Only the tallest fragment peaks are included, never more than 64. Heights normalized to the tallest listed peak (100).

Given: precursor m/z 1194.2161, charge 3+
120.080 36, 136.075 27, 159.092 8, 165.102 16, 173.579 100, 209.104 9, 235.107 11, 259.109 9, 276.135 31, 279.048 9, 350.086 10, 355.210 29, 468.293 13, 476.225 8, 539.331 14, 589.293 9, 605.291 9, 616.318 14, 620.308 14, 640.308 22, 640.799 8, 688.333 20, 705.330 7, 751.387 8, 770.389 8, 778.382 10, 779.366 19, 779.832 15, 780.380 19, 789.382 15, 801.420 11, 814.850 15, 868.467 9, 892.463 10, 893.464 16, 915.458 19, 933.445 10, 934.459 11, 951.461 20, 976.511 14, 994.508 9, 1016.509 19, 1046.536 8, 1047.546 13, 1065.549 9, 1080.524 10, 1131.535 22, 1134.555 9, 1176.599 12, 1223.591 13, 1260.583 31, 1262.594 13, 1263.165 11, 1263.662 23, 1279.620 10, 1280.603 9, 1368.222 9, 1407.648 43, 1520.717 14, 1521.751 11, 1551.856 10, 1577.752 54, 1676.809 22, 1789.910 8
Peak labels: 355.21 y3+ +HAK, 468.29 y4+ +I, 539.33 y5+ +A, 688.33 y6+ +C[Methylthio], 801.42 y7+ +L, 915.46 y8+ +N, 1016.51 y9+ +T, 1131.54 y10+ +D, 1260.58 y11+ +E, 1407.65 y12+ +F, 1520.72 y13+ +L, 1577.75 y14+ +G, 789.38 y14++, 1676.81 y15+ +V, 1789.91 y16+ +L, 276.14 b2+ +FQ, 620.31 b6+, 951.46 b9+ +M[Oxidation]AL, 1279.62 b12+ +QEA, 780.38 y14-H2O++, 259.11 b2-NH3+, 933.45 b9-H2O+, 1262.59 b12-NH3+, 209.10 int HA, 235.11 int AY, 279.05 int C[Methylthio]E, 350.09 int EAC[Methylthio], 120.08 F immonium, 136.08 Y immonium
Proposed sequence: FQSSAVM[Oxidation]ALQEAC[Methylthio]EAYLVGLFEDTNLC[Methylthio]AIHAK
Match confidence: high, 98%
Molecular formula: C155H242N38O49S5
Bonds covered: 18 of 31
Precursor neutral mass: 3579.626 Da

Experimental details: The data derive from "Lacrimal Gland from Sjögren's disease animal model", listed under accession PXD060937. Organism of origin: Mus musculus. Conditions of this sample: material: lacrimal gland; strain: NOR/LtJ (NOD-derived); health: Sjögren's disease model (dry eye); time: 38 weeks of age; extract: urea lysate, S-Trap tryptic digest. The digesting enzyme was trypsin. Instrument: Orbitrap Fusion ETD (fragmentation by HCD).